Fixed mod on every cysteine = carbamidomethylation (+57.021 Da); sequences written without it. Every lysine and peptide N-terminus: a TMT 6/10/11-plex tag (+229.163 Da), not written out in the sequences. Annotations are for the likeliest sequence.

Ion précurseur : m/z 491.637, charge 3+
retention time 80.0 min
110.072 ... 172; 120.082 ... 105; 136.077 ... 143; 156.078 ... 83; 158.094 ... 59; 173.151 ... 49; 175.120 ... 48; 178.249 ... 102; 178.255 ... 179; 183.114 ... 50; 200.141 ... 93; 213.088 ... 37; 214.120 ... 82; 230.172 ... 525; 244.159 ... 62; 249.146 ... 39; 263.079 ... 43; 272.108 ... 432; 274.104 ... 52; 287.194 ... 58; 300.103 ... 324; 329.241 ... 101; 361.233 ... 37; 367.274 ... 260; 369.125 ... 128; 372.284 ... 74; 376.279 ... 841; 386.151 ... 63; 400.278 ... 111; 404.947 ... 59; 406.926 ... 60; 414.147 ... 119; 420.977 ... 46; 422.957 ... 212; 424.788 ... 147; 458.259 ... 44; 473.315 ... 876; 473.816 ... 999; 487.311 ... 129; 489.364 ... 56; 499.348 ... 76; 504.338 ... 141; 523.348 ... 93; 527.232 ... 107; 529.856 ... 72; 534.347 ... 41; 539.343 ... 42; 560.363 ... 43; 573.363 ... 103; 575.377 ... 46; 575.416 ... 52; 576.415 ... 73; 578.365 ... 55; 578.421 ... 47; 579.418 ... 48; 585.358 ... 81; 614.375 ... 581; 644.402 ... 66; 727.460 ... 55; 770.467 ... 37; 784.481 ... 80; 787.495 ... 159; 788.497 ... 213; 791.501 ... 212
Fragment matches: y1 = 376.279, b4 = 614.375, cleaved tag = 230.172, y2 = 504.338, y2-17 = 487.311, b2 = 400.278, b6 = 784.481, b3 = 499.348, a2 = 372.284, y2-17^2+ = 244.159, b1 = 287.194, b5 = 727.460, y3 = 575.377
Candidate: GIVDIGNAQK
Conf.: 99%
Alternative assignments: nothing close
Modified residues: only the fixed ones
Chemical formula: C59[13C]8H115N15[15N]2O19
Calculated mass: 1471.8764 Da
Matched intensity: 29%
Cleavages seen: 9 of 9
From protein: Acetaldehyde dehydrogenase (Dhaf_1244, B8G186)
Precursor neutral mass: 1471.889 Da
Order taken from the database: none

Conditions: This sample is of Desulfitobacterium hafniense DCB-2 origin. Digestion was done with trypsin. MS/MS on Orbitrap Fusion Lumos, fragmentation by HCD.